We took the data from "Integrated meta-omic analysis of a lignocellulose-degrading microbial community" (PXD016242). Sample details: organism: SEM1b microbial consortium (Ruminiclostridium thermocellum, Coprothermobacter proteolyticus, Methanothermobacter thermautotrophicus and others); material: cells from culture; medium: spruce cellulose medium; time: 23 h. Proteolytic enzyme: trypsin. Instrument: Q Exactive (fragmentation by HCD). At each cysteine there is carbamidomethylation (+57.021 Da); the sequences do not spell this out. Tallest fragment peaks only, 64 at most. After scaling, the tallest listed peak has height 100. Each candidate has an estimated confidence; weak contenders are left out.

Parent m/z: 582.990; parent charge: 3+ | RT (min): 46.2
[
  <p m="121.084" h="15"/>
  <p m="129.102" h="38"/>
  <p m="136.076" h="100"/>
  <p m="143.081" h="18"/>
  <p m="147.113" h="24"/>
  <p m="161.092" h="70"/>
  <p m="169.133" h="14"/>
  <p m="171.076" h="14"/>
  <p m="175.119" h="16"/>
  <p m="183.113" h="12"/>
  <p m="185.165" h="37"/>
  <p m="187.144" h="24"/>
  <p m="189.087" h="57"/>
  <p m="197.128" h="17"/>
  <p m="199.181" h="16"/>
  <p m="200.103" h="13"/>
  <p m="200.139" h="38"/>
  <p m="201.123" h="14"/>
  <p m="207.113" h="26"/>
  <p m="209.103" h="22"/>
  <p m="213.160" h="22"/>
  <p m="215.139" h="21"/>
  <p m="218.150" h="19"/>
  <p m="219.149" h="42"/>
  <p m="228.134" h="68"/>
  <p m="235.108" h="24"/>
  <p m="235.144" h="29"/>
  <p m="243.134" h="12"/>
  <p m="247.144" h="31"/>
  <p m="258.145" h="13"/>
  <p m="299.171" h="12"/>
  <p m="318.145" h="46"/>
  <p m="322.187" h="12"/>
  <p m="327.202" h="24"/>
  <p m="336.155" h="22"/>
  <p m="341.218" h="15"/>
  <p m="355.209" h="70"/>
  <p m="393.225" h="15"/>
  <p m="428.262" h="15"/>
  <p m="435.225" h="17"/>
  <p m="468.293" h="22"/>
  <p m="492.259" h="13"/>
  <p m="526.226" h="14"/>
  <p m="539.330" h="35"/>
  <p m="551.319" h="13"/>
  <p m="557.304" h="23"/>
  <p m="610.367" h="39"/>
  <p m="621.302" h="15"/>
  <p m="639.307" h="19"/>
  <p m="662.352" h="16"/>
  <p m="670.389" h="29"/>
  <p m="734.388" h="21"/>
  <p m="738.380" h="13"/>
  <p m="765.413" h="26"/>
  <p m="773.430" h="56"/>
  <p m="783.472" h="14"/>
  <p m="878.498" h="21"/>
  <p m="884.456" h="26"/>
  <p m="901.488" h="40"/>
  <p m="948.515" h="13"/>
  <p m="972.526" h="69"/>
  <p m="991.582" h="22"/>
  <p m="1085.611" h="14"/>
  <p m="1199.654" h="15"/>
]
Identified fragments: y1 +K (147.113) | y2 +A (218.150) | y3 +H (355.209) | y4 +I (468.293) | y5 +A (539.330) | y6 +A (610.367) | y7 +Y (773.430) | y8 +Q (901.488) | y9 +A (972.526) | y10 +I (1085.611) | y11 +N (1199.654) | b2 +TS (189.087) | b3 +F (336.155) | b4 +V (435.225) | b6 +LN (662.352) | b14++ (765.413) | y1-H2O (129.102) | y2-H2O (200.139) | y2-NH3 (201.123) | y8-NH3 (884.456) | b2-H2O (171.076) | b3-H2O (318.145) | a2 (161.092) | int. AA (143.081) | int. VL-CO (185.165) | int. AQ (200.103) | int. SF-CO (207.113) | int. HA (209.103) | int. VL (213.160) | int. FV-CO (219.149) | int. LN (228.134) | int. SF (235.108) | int. FV (247.144) | int. NIA (299.171) | int. AIH (322.187) | int. VLN (327.202) | int. LNI (341.218) | int. AAIH (393.225) | immonium Y (136.076)
Candidate: TSFVLNIAQYAAIHAK
Reliability: 0.99
Chemical formula: C81H127N21O22
Cleavages seen: 14 of 15
Protein: Replicative DNA helicase (Cthe_2256, A3DHM9)
Organism: Acetivibrio thermocellus
Likely interfering peptide: VYDTGM[Oxidation]ITILEIM[Oxidation]GR/3 at m/z 581.96, with y1 (175.119) | y4 (492.259) | y5 (621.302) | y6 (734.388) | y8 (948.515)